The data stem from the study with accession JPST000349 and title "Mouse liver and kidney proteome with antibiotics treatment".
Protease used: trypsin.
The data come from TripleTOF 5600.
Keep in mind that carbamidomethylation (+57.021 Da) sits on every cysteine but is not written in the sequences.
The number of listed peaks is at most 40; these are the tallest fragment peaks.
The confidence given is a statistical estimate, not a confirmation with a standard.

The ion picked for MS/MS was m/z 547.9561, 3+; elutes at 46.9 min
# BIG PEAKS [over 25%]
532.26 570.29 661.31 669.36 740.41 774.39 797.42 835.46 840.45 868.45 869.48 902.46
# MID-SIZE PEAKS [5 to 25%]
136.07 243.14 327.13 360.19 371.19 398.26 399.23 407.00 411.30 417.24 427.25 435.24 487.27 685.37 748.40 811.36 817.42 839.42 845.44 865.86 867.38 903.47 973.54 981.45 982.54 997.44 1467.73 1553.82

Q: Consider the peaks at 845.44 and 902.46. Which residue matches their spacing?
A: The gap equals 57.02 and corresponds to glycine (G), which has a residue mass of 57.02.

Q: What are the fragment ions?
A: 417.24 y3 +LER | 661.31 y5 +ED | 774.39 y6 +L | 845.44 y7 +A | 902.46 y8 +G | 398.26 b3 +RLQ | 570.29 b5 +GD | 669.36 b6 +V | 740.41 b7 +A | 797.42 b8 +G | 868.45 b9 +A | 1467.73 b14 | 399.23 y3-H2O | 371.19 internal-GALE

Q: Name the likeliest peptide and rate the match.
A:
#1 RLQGDVAGALEDLER	confident

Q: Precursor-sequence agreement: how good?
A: Error -1.1 ppm vs. calculated m/z 547.9567.